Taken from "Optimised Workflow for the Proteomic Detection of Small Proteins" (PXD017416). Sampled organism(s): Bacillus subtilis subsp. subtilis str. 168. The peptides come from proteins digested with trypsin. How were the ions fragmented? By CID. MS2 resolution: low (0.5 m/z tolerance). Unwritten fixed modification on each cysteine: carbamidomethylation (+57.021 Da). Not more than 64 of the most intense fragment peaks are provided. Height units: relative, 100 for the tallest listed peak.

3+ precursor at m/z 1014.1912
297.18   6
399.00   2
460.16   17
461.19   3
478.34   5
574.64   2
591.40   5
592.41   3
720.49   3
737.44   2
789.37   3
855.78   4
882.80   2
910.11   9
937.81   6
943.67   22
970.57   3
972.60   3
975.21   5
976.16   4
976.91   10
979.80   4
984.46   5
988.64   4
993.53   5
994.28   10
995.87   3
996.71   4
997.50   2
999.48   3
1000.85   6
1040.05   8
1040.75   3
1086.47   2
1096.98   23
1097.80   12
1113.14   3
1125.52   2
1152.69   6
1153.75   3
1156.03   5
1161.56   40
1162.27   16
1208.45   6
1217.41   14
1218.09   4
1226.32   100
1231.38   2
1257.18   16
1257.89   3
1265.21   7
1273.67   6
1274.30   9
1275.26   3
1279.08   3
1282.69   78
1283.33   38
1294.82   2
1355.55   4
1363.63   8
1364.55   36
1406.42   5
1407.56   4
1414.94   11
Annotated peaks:
* 975.21 = y17^2
* 1040.05 = y18^2
* 1096.98 = y19^2
* 1161.56 = y20^2
* 1363.63 = y23^2
* 478.34 = b4
* 591.40 = b5
* 720.49 = b6
* 984.46 = y9-18
* 297.18 = b3-18
* 460.16 = b4-18
* 461.19 = b4-18 M+1
Likeliest peptide: [+43.0058]-AVTYIEENEEAIIYLIMEELGGTRLK
Est. probability: 20%
Runners-up: [+43.0058]-AVTYIEENEEAIIYLIMEEIGGTRLK (prob. 20%)